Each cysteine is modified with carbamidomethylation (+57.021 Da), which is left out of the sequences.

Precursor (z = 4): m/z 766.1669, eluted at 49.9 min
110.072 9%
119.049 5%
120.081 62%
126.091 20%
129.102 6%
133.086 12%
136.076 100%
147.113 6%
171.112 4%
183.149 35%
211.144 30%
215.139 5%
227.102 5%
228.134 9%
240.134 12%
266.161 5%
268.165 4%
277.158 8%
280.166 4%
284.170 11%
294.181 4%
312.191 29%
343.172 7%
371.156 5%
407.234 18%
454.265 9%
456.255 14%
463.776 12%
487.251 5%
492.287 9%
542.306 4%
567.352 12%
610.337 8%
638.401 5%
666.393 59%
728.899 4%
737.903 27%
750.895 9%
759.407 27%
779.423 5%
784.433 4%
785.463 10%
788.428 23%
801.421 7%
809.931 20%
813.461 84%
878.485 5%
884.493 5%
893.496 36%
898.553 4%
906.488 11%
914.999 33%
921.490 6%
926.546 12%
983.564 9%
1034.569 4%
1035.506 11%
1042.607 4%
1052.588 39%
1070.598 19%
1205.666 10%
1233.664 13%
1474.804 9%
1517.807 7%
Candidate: RADLPLFLGSYPITPASDILHELSK(carb)HK
Probability correct: 85%
Calculated monoisotopic mass: 3060.6397 Da
Precursor mass error: -0.4 ppm
Matched intensity: 78%
Order not fixed by the main ion series: R1-D3, P12-I13, P15-I19, E22-L23, S24-K25
Fragment ions:
- imm H, 110.072
- imm F, 120.081
- y1-H2O, 129.102
- imm Y, 136.076
- y1, 147.113
- int LG, 171.112
- int LP-CO, 183.149
- int LP, 211.144
- int IT, 215.139
- y2-H2O, 266.161
- b5^2, 277.158
- y2, 284.170
- int PIT-H2O, 294.181
- int PIT, 312.191
- b3, 343.172
- int PASD, 371.156
- b7^2, 407.234
- b4, 456.255
- b8^2, 463.776
- b9^2, 492.287
- y4, 542.306
- y16^3, 610.337
- a6, 638.401
- b6, 666.393
- y13-NH3^2, 750.895
- y13^2, 759.407
- y6, 784.433
- a7, 785.463
- y14-NH3^2, 801.421
- y14^2, 809.931
- b7, 813.461
- a8, 898.553
- y16-NH3^2, 906.488
- y16^2, 914.999
- y7, 921.490
- b8, 926.546
- b9, 983.564
- y8, 1034.569
- a10, 1042.607
- b10-H2O, 1052.588
- b10, 1070.598
- a11, 1205.666
- b11, 1233.664
- y13, 1517.807

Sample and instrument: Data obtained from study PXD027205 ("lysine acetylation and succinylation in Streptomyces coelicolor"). Derived from Streptomyces coelicolor. Conditions of this sample: strain: M145; material: mycelium cells; medium: TSB with 50 mM glucose; time: log phase, 2 days. Protease for the digest: trypsin. The spectra come from Q Exactive HF-X, and fragmentation was by HCD.